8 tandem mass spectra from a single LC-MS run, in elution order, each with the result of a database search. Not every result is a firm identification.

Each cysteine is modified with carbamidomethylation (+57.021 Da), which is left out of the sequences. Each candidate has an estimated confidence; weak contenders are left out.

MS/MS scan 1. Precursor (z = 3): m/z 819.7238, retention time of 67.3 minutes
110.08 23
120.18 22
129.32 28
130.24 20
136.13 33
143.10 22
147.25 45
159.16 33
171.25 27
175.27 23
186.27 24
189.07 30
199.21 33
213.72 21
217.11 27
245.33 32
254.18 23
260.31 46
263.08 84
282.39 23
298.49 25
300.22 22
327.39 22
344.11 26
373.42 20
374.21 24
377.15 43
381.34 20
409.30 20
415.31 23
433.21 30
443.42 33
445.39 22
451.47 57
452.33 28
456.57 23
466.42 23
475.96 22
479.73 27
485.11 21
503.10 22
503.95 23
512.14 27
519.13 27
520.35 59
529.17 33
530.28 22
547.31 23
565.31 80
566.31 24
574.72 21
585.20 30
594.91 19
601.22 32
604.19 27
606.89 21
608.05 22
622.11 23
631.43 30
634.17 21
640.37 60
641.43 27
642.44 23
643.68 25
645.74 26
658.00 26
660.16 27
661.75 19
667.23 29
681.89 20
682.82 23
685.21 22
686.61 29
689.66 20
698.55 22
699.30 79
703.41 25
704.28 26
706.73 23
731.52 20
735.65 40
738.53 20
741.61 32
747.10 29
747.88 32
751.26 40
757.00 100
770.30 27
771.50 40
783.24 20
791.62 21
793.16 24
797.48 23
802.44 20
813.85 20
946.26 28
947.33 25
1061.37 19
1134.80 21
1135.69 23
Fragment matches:
mz,ion
565.31,b5
520.35,y4
260.31,y2
147.25,y1
771.50,y6
136.13,imm(Y)
601.22,y10 2+
189.07,b2
747.10,y12 2+
171.25,b2-H2O
566.31,b5 13C
110.08,imm(H)
547.31,b10 2+ or b5-H2O
797.48,y13 2+
120.18,imm(F)
373.42,y3
Peptide call: STM[+15.9949]DNPTTTQYAN[+0.9840]LMHNFILK [tentative]; alternatively STM[+15.9949]DNPTTTQYANLMHNFILK isolated at M+1 [doubtful]; alternatively STM[+15.9949]DNPTTTQ[+0.9840]YANLMHNFILK [doubtful]
Species: Mus musculus

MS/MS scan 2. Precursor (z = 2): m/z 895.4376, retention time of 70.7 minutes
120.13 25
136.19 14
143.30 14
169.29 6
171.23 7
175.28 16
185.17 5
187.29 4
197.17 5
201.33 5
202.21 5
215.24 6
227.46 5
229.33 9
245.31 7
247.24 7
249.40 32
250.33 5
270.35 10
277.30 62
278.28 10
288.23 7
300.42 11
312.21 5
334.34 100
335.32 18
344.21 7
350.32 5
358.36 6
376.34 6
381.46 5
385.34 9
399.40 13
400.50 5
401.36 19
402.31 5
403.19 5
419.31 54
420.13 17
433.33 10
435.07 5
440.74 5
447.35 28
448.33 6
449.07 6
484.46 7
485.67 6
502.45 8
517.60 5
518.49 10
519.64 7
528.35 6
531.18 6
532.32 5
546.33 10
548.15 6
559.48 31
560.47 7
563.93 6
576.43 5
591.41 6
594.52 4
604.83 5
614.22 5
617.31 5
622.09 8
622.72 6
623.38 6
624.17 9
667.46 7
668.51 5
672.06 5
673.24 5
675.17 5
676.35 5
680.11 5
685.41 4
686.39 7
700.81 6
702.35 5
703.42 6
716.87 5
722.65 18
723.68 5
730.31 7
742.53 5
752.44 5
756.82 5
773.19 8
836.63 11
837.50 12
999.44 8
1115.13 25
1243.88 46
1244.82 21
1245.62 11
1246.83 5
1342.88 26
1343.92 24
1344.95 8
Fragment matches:
mz,ion
334.34,b3
277.30,b2
419.31,y7 2+ or a4
249.40,a2
559.48,y5
447.35,b4
401.36,y3
722.65,y6
175.28,y1
136.19,imm(Y)
837.50,y7
546.33,b5
270.35,y2-H2O
518.49,a5
502.45,y4
560.47,y5 13C
288.23,y2
484.46,y4-H2O
448.33,b4 13C
528.35,b5-H2O
402.31,y3 13C
723.68,y6 13C
Peptide call: FEGIVEDYN[+0.9840]YGTLLR [leaning]; alternatively FEGIVEDYNYGTLLR isolated at M+1 [doubtful]
A deamidated peptide is hard to tell from a heavier isotope of the unmodified one.
Species: Mus musculus

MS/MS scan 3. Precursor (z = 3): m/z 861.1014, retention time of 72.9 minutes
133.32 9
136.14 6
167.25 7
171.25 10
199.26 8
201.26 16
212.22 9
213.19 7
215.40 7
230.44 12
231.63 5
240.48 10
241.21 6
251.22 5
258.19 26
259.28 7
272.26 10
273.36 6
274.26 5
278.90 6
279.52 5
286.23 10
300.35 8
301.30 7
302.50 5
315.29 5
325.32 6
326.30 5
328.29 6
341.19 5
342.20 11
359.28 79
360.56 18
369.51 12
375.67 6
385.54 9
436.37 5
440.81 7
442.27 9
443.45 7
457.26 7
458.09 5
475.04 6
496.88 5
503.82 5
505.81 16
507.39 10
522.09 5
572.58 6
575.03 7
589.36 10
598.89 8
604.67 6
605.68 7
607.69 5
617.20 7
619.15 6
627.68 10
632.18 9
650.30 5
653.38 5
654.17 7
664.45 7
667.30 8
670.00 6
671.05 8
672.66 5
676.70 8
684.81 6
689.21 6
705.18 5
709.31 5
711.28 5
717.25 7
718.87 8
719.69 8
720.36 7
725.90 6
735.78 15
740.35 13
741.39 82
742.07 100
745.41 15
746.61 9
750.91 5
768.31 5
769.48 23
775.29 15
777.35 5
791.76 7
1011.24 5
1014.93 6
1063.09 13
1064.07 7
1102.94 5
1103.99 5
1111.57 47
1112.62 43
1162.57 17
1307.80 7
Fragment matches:
mz,ion
741.39,y21 3+
359.28,b3
1111.57,y21 2+
258.19,b2
1162.57,y22 2+
505.81,y9 2+
745.41,y7
775.29,y22 3+
1063.09,y20 2+
272.26,y2
589.36,y5
442.27,y4
385.54,y3
676.70,y13 2+
341.19,b3-H2O
Peptide call: CPTPPMMTLISVGGQHQGVFGLPR isolated at M+1 [leaning]; alternatively CPTPPMMTLISVGGQ[+0.9840]HQGVFGLPR [doubtful]; alternatively CPTPPMMTLISVGGQHQ[+0.9840]GVFGLPR [doubtful]
Species: Mus musculus

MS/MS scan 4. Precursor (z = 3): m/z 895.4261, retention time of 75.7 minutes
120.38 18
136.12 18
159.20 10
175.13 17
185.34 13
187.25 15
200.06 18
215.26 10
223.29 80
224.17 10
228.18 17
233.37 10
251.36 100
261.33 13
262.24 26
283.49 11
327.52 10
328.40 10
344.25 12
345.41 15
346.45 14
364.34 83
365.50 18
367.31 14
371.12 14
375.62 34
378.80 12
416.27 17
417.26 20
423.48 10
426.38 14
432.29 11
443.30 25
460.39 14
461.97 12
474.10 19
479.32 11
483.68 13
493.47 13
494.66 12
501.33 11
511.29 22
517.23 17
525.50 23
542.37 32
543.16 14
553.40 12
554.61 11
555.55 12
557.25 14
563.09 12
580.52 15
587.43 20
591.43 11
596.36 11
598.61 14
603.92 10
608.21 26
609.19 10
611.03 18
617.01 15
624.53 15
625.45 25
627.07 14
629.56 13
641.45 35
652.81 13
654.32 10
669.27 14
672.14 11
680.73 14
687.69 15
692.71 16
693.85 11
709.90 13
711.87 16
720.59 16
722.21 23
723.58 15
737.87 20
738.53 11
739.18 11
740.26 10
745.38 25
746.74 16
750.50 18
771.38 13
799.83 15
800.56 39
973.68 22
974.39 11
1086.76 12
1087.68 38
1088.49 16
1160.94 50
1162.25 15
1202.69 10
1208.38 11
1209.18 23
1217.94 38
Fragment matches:
mz,ion
251.36,b2
364.34,b3
223.29,a2
1160.94,y21 2+
800.56,y15 2+
1087.68,y20 2+
1217.94,y22 2+
625.45,b5
745.38,y7
511.29,b4
136.12,imm(Y)
365.50,b3 13C
416.27,y4
175.13,y1
517.23,y5
345.41,y3
723.58,y13 2+
738.53,b6 or b13 2+
Peptide call: SYLFNIMDTPGHVN[+0.9840]FSDEVTAGLR [tentative]; alternatively SYLFN[+0.9840]IMDTPGHVNFSDEVTAGLR [doubtful]
These differ only in where the modification sits.

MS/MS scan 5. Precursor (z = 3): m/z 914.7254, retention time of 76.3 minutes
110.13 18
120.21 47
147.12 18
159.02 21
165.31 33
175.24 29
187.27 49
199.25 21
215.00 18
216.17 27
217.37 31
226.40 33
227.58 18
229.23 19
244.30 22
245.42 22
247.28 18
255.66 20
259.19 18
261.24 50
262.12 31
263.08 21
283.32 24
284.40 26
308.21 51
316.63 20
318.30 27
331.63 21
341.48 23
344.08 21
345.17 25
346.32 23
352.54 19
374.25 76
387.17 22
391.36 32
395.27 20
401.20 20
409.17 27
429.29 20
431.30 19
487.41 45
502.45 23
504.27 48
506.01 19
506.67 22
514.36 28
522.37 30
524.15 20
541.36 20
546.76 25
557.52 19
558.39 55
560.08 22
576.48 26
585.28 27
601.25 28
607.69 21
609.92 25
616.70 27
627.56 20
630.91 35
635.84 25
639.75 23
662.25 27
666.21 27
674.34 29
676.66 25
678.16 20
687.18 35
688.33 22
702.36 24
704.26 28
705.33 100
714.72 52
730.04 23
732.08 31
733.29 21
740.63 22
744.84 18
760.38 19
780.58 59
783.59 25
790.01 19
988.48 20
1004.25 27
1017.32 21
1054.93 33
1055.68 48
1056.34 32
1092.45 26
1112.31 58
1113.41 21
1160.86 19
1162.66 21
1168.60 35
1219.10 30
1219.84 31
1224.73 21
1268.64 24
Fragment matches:
mz,ion
705.33,b6 or y6
374.25,y3
558.39,y5
261.24,y2
120.21,imm(F)
487.41,y4
1092.45,b20 2+
1162.66,y11
541.36,y5-NH3
147.12,y1
Peptide call: GNCEDEPMDSTVEDAVDGDFALINK isolated at M+1 [fairly confident]; alternatively GN[+0.9840]CEDEPMDSTVEDAVDGDFALINK [doubtful]
A deamidated peptide is hard to tell from a heavier isotope of the unmodified one.
Backbone bonds with an ion: 6 of 24
Species: Mus musculus

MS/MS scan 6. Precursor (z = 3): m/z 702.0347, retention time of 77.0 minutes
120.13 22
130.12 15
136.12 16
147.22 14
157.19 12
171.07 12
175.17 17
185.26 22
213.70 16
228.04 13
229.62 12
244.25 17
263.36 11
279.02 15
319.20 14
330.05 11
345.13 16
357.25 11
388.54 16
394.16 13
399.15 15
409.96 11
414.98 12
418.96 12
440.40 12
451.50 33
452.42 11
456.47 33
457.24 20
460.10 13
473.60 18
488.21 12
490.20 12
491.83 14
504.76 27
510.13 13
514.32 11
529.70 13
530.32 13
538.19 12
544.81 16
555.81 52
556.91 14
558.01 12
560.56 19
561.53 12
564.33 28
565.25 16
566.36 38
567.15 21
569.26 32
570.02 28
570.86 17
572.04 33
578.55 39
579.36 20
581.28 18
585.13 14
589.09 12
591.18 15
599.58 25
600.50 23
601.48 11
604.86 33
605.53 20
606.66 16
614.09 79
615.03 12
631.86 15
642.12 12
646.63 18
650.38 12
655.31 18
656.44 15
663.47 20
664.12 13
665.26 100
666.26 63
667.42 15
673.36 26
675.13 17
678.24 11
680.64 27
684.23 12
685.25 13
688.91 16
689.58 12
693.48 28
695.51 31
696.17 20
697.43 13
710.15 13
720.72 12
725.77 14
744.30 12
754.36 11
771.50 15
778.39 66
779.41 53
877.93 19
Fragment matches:
mz,ion
665.26,y5
614.09,b12 2+
778.39,y6
578.55,b11 2+
566.36,y4
456.47,b9 2+
451.50,y3
604.86,b12-H2O 2+
569.26,b11-H2O 2+
504.76,b10 2+
120.13,imm(F)
663.47,b13 2+
175.17,y1
136.12,imm(Y)
452.42,y3 13C
Peptide call: QSTTHLADGPFAVLVDYIR isolated at M+1 [leaning]; alternatively Q[+0.9840]STTHLADGPFAVLVDYIR [doubtful]
A deamidated peptide is hard to tell from a heavier isotope of the unmodified one.

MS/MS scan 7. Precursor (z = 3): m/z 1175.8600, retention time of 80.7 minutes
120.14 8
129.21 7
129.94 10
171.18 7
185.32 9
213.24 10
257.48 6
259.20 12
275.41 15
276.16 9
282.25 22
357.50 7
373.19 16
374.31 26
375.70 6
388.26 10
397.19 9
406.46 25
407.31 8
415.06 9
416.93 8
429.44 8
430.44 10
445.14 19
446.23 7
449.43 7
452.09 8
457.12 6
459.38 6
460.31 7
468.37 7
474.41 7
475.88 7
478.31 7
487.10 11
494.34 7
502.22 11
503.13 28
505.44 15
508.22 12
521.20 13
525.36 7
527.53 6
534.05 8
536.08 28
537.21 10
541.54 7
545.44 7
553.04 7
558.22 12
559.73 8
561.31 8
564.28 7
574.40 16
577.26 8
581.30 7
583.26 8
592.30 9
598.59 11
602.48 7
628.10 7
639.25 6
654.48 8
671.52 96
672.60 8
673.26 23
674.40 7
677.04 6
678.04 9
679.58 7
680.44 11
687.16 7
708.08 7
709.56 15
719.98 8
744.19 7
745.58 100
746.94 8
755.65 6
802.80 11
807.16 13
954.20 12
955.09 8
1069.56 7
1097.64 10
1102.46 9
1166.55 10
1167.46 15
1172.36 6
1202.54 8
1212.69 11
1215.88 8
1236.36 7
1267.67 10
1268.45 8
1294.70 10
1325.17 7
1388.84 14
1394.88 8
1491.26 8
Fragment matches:
mz,ion
745.58,y12 2+
671.52,y6
503.13,y4
374.31,y3
574.40,y5
505.44,b4
275.41,y2
259.20,b2
1212.69,y20 2+
388.26,b3-H2O
592.30,b5
429.44,y7 2+
120.14,imm(F)
654.48,y6-NH3
672.60,y6 13C
679.58,b6
129.21,y1-H2O
Peptide call: EEFVSSQMYSTNYDQILPDCYPWPAEVQK isolated at M+1 [tentative]; alternatively EEFVSSQMYSTN[+0.9840]YDQILPDCYPWPAEVQK [doubtful]; alternatively EEFVSSQMYSTNYDQ[+0.9840]ILPDCYPWPAEVQK [doubtful]; alternatively EEFVSSQ[+0.9840]MYSTNYDQILPDCYPWPAEVQK [doubtful]

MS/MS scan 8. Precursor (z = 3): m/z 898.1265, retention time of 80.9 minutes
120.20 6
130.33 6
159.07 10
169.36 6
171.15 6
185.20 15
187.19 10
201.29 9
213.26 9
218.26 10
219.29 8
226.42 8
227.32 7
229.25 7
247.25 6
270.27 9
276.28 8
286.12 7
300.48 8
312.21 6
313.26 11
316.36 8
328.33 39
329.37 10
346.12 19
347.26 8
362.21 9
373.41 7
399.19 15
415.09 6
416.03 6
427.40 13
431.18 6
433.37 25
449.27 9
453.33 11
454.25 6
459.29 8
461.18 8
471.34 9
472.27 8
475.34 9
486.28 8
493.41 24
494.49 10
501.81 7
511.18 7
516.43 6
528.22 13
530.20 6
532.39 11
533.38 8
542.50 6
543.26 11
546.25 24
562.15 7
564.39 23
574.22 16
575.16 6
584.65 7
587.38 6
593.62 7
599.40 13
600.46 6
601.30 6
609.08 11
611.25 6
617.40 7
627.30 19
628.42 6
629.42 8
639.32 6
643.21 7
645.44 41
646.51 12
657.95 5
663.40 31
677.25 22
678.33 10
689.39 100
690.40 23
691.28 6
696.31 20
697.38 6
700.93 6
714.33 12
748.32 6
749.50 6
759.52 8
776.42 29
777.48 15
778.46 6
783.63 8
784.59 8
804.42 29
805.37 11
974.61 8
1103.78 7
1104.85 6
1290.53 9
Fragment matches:
mz,ion
689.39,y6
645.44,b6
328.33,b3
804.42,y7
776.42,b7
493.41,y4
690.40,y6 13C
627.30,b6-H2O
346.12,y3
574.22,b5 or y5-H2O
777.48,b7 13C
185.20,a2
427.40,b4
646.51,b6 13C
805.37,y7 13C
218.26,y2
494.49,y4 13C
475.34,y4-H2O
213.26,b2
974.61,y9
1103.78,y10
628.42,b6-H2O 13C
1104.85,y10 13C
120.20,imm(F)
247.25,y4 2+
Peptide call: VIDVFAMPQSGTGVSVEAVDPVFQAK isolated at M+1 [leaning]; alternatively VIDVFAMPQ[+0.9840]SGTGVSVEAVDPVFQAK [doubtful]

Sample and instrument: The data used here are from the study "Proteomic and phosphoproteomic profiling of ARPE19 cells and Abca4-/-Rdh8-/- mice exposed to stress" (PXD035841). The study covers Homo sapiens and Mus musculus. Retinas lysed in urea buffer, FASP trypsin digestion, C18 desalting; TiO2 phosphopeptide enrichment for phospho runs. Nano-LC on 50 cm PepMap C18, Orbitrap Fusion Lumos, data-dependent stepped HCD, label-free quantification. Recorded for this sample: genotype: Abca4-/-Rdh8-/- double knockout; material: retina. Enzyme used for proteolysis: trypsin. The fragmentation method was HCD, and the measurements were made on Orbitrap Fusion Lumos. Fragments were measured at unit resolution, so match them within 0.5 m/z.